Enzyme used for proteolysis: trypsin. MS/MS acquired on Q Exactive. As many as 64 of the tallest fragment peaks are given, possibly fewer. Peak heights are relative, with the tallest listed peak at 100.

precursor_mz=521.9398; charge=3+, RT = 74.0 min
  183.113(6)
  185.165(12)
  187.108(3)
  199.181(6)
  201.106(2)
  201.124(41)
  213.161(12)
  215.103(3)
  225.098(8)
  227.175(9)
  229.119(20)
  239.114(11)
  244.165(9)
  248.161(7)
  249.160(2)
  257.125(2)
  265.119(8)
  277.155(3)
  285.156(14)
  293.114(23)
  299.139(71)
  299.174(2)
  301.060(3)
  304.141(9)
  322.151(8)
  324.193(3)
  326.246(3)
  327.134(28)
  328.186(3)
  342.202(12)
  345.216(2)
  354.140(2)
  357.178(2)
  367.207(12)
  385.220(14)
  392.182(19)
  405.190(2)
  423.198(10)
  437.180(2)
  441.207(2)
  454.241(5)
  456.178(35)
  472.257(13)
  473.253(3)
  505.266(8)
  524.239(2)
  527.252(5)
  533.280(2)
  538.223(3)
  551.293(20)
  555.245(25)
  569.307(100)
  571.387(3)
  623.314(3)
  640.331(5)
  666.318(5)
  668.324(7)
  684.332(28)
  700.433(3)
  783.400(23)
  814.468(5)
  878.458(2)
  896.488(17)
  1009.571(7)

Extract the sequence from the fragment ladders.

Precursor m/z = 521.9398, charge = 3+, neutral mass = 1562.798 Da.

Reading from the C-terminal end, the y series starts at water plus a proton (19.018):
y2 248.161: +229.143 = a mass that would fit K + T
y3 385.220: +137.059 = H
y4 472.257: +87.037 = S
y5 569.307: +97.050 = P
y6 684.332: +115.025 = D
y7 783.400: +99.068 = V
y8 896.488: +113.088 = L/I
y9 1009.571: +113.083 = L/I
From the last y ion to the intact peptide (MH+): 554.23 = a gap, left open

We read the b series from the N-terminus, starting from a proton (1.007):
b2 327.134: +326.127 = tentatively Y + Y
b3 456.178: +129.044 = E
b4 555.245: +99.067 = V
b5 668.324: +113.079 = L/I

Partial sequence: (326.127 Da)EVLLVDPSH(229.143 Da). I and L are not distinguished.

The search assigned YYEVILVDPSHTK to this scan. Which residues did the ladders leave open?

Gap 326.127 -> YY (326.127)
Gap 229.143 -> TK (229.143)
Peptide mass: 1562.798 Da (calculated).

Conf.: 99%
Assigned peaks: internal VI-CO 185.165, internal VD-CO 187.108, internal IL-CO 199.181, internal EV-CO 201.124, internal VI 213.161, internal VD 215.103, internal SH 225.098, internal IL 227.175, internal EV 229.119, internal HT 239.114, y2 248.161, internal YE-CO 265.119, y5²⁺ 285.156, internal YE 293.114, a2 299.139, internal PSH-H2O 304.141, internal PSH 322.151, internal EVI-H2O 324.193, internal VIL 326.246, b2 327.134, internal LVD 328.186, internal EVI 342.202, y3-H2O 367.207, y3 385.220, internal YEV 392.182, internal PSHT 423.198, internal DPSH 437.180, y4-H2O 454.241, b3 456.178, y4 472.257, internal YEVI 505.266, a4 527.252, y5-H2O 551.293, b4 555.245, y5 569.307, a5 640.331, y6-H2O 666.318, b5 668.324, y6 684.332, y7 783.400, y8 896.488, y9 1009.571